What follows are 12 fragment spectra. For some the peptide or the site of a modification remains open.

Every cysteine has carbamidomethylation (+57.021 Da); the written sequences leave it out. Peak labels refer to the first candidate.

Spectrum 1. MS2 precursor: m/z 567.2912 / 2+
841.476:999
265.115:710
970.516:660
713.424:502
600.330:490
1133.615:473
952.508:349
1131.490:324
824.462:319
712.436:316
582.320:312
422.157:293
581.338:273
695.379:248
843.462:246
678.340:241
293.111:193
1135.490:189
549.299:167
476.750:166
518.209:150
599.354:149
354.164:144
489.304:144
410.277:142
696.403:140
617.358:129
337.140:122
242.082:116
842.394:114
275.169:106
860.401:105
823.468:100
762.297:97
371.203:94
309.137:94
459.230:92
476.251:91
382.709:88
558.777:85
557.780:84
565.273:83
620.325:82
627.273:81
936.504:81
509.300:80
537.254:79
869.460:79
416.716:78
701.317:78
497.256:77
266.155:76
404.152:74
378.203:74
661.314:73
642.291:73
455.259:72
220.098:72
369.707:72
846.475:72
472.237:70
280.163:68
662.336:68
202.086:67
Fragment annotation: none
Candidates, best first: no peptide assigned

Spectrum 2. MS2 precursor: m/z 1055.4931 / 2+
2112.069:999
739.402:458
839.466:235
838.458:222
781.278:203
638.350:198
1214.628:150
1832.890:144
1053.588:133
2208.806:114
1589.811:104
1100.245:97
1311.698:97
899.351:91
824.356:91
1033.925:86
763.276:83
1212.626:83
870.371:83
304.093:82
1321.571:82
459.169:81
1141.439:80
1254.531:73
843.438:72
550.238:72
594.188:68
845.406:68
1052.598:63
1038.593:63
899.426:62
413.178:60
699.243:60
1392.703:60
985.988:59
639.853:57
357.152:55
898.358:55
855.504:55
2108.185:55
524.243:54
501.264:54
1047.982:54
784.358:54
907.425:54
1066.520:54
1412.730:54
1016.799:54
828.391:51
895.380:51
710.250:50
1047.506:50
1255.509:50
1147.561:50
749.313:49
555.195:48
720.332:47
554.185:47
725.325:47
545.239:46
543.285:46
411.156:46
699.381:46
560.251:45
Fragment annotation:
mz,ion
638.350,y5
739.402,y6 +T
838.458,y7 +V
1052.598,y9 +TI
1212.626,y10 +C
1311.698,y11 +V
1412.730,y12 +T
554.185,b5
898.358,b9
781.278,b8-H2O
1141.439,b11-H2O
1254.531,b12-H2O
304.093,int DMG
839.466,y7 isotope
Candidates, best first:
1. YDMGSGSTVCTIVTYQTVK | 90%
Calculated mass: 2108.9758 Da

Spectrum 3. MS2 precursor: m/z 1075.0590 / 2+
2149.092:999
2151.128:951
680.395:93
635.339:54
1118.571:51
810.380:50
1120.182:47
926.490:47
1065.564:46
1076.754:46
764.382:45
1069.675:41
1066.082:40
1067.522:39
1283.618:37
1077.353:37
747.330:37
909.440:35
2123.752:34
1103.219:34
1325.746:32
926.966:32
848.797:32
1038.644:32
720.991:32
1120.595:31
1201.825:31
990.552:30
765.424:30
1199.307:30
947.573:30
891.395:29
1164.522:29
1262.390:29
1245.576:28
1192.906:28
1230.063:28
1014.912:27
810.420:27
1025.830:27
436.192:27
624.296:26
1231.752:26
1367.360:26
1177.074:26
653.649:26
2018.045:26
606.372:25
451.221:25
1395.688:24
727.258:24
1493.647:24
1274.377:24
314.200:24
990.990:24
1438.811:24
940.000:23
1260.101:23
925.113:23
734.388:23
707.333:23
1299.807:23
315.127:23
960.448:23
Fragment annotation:
mz,ion
680.395,y6
926.490,y17 2+
990.990,y18 2+ +E
624.296,b7
810.380,b8 +W
909.440,b9 +V
2149.092,precursor
Candidates, best first:
1. PAEPTGAWVADQFVLYLGSK | 70%
2. something else | 30%

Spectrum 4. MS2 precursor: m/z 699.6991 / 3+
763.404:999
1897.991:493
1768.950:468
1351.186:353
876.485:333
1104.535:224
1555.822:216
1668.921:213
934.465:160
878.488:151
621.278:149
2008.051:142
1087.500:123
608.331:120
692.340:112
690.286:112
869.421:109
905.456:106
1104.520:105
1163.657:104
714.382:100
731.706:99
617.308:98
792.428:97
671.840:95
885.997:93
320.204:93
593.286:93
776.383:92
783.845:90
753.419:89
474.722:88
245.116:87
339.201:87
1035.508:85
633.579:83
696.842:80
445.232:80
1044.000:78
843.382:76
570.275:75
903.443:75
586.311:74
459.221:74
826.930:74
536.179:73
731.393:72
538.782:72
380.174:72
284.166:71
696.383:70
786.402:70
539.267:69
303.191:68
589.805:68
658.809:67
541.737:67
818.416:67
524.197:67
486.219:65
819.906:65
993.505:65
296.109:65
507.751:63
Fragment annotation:
mz,ion
763.404,y7
876.485,y8 +L
1897.991,y17
934.465,b8
1035.508,b9 +T
445.232,y4-NH3
2008.051,y18-H2O
1104.535,b10-H2O
Candidates, best first:
1. AQETLQQLTSVLGLMESVK with a sodium ion in place of a proton (+21.982 Da) (unlocalised) | 40%
2. something else | 60%

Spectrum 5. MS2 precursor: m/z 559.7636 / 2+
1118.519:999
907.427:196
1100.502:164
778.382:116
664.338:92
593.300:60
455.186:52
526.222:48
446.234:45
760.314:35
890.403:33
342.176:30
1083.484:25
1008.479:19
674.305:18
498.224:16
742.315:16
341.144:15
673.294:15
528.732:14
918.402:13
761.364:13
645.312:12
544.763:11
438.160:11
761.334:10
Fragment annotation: none
Candidates, best first: none found

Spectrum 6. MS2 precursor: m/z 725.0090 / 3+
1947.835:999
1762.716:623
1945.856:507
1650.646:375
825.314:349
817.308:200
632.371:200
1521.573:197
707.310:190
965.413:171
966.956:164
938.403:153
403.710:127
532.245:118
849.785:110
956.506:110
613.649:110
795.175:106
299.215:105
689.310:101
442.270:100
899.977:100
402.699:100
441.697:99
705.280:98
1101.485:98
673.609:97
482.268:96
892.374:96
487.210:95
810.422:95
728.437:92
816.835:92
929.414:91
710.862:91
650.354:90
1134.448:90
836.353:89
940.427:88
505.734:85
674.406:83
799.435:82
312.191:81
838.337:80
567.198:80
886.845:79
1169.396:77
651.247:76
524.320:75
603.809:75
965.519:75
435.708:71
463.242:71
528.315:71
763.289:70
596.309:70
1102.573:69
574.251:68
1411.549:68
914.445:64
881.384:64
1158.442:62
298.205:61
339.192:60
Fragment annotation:
mz,ion
463.242,y3 +CKR
707.310,y5 +EN(+0.98)
836.353,y6 +E
487.210,y7 2+ +H
1521.573,y11
825.314,y12 2+ +Q
1762.716,y13 +L
938.403,y14 2+ +L
965.413,y15-NH3 2+
Candidates, best first:
1. LLALLQDSWCHEEN(+0.98)CKR | 95%
Calculated mass: 2172.0092 Da

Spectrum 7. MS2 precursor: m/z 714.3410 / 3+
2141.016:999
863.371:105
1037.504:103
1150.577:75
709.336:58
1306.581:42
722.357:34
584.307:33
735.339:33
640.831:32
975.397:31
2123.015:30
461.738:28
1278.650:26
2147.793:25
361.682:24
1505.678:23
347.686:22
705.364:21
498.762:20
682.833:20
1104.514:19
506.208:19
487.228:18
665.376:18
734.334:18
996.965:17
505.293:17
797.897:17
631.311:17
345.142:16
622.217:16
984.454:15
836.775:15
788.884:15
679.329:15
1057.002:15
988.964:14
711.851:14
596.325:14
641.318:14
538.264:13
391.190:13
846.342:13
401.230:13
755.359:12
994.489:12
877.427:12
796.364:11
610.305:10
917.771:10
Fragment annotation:
mz,ion
391.190,y3 +SER
734.334,y6 +DLD
863.371,y7 +E
1104.514,y9 +LQ
1306.581,y11 +SD
722.357,b6
361.682,b6 2+
461.738,b8 2+ +IS
1037.504,b9 +D
1150.577,b10 +L
1278.650,b11 +Q
846.342,y7-NH3
984.454,y17-NH3 2+
631.311,b11-NH3 2+
1505.678,b13-NH3
2141.016,precursor
Candidates, best first:
1. RELEGHISDLQEDLDSER | 90%
Calculated mass: 2140.0033 Da

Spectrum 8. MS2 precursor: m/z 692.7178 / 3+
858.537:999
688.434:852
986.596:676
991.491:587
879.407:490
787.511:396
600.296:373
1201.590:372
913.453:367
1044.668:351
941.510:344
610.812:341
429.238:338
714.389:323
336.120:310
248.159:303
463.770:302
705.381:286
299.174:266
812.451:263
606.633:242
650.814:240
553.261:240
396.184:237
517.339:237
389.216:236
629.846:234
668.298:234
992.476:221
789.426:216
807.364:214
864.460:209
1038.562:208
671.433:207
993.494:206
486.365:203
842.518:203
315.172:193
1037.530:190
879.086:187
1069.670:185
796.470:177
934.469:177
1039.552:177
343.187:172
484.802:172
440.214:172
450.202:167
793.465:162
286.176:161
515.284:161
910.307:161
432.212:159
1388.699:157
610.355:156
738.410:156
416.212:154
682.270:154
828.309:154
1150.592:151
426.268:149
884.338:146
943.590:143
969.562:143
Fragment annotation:
mz,ion
248.159,y2 +TK
517.339,y5 +GLV
688.434,y6 +K(+43.01)
787.511,y7 +V
858.537,y8 +A
986.596,y9 +Q
807.364,b7
991.491,b9 +AI
1388.699,b13
969.562,y9-NH3
484.802,y9-H2O 2+
1201.590,b11-NH3
Candidates, best first:
1. MFGIDKDAIVQAVK(+43.01)GLVTK | 40%
2. something else | 60%

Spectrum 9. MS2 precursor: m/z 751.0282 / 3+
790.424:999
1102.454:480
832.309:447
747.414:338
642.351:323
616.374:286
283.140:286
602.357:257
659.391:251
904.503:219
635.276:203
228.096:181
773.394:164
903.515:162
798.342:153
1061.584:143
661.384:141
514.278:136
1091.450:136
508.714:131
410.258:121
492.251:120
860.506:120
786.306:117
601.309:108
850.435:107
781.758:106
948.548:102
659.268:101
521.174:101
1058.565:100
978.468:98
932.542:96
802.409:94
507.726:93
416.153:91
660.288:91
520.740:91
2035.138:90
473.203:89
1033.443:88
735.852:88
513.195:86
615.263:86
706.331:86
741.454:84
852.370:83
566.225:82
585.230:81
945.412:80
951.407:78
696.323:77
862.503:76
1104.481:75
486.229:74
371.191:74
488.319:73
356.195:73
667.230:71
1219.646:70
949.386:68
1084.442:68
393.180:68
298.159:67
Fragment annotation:
mz,ion
488.319,y4
602.357,y5 +N
659.391,y6 +G
790.424,y7 +M
903.515,y8 +I
1061.584,y10 +SA
1219.646,y12 +SA
513.195,b4
832.309,b7 +FGD
945.412,b8 +L
642.351,y6-NH3
773.394,y7-NH3
283.140,a2
Candidates, best first:
1. YFDSFGDLSSASAIMGNAK(+43.01)VK | 85%
2. something else | 15%
Calculated mass: 2250.0627 Da

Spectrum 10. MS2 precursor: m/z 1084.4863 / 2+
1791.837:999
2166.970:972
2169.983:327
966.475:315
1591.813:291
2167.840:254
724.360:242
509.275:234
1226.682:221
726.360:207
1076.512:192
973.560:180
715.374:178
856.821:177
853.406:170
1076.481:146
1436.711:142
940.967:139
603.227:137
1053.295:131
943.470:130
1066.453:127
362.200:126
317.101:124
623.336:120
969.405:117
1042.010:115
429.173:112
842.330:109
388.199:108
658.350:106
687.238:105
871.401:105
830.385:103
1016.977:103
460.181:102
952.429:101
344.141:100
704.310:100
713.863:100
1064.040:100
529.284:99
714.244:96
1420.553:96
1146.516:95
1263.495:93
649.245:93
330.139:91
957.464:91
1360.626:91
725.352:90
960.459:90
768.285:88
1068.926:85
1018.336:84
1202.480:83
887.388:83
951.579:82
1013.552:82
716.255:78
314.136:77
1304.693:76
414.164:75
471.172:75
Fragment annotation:
mz,ion
362.200,y3 +SQK
509.275,y4 +F
724.360,y6 +NT
853.406,y7 +E
966.475,y8 +L
1436.711,y13
1791.837,y16 +PEE
603.227,b6
1202.480,b12
314.136,int SPE
471.172,int PEEN(+0.98)
Candidates, best first:
1. SDSSPEEN(+0.98)GQAVLENTFSQK | 85%
2. SDSSPEENGQ(+0.98)AVLENTFSQK | 5%
Calculated mass: 2166.9553 Da

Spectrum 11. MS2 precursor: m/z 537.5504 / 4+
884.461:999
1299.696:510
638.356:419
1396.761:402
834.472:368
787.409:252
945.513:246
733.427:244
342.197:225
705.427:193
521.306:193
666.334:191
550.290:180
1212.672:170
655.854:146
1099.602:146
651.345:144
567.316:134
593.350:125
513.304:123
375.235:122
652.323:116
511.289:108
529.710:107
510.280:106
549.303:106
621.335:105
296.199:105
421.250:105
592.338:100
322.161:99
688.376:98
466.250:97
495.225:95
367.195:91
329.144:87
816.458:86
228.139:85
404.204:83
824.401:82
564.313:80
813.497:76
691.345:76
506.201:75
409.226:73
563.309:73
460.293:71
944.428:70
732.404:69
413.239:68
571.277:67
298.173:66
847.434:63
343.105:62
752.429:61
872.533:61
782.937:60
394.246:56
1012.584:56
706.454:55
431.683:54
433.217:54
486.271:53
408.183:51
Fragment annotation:
mz,ion
375.235,y3 +TVR
563.309,y5 +TS
787.409,y7 +HS
884.461,y8 +P
1099.602,y10 +SK
550.290,y10 2+
367.195,y10 3+
1212.672,y11 +I
1299.696,y12 +S
1396.761,y13 +P
466.250,y13 3+
567.316,b5
638.356,b6 +A
421.250,b4-NH3
549.303,b5-H2O
621.335,b6-NH3
733.427,b7-H2O
834.472,b16-H2O 2+
413.239,int LVEA
513.304,int PSISK
Candidates, best first:
1. QPLVEALPSISKPHSTSTVR | 99%
Calculated mass: 2146.1746 Da

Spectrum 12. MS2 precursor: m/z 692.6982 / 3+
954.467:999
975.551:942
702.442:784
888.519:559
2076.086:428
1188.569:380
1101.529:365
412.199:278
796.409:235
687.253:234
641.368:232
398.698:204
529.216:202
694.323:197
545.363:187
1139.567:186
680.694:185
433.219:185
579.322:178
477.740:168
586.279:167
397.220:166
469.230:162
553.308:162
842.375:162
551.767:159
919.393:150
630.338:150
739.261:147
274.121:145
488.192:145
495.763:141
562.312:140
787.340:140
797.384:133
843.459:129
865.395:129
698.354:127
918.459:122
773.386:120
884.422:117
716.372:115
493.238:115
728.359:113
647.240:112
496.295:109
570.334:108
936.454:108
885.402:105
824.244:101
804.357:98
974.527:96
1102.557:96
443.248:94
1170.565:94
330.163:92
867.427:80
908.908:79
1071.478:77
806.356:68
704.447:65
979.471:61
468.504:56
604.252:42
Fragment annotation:
mz,ion
702.442,y6
888.519,y7 +W
975.551,y8 +S
698.354,y12 2+
496.295,b4
553.308,b5 +G
796.409,b7 +QD
398.698,b7 2+
954.467,b9 +SA
477.740,b9 2+
1101.529,b10 +F
1188.569,b11 +S
433.219,b8-H2O 2+
936.454,b9-H2O
469.230,b9-NH3 2+
1170.565,b11-H2O
586.279,b11-NH3 2+
787.340,b14-NH3 2+
2076.086,precursor
274.121,int SW
443.248,int TDLL
Candidates, best first:
1. IRPEGQDSAFSWTDLLIK | 90%
Calculated mass: 2075.0688 Da

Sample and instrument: The sample under study is from Mus musculus. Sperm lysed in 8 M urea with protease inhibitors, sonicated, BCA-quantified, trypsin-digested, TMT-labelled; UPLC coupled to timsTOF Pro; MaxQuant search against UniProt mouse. Digestion protease: trypsin. The experiment used timsTOF Pro as its mass spectrometer. Peaks come from MaxQuant's processed lists, in which most multiply charged fragments are given as 1+.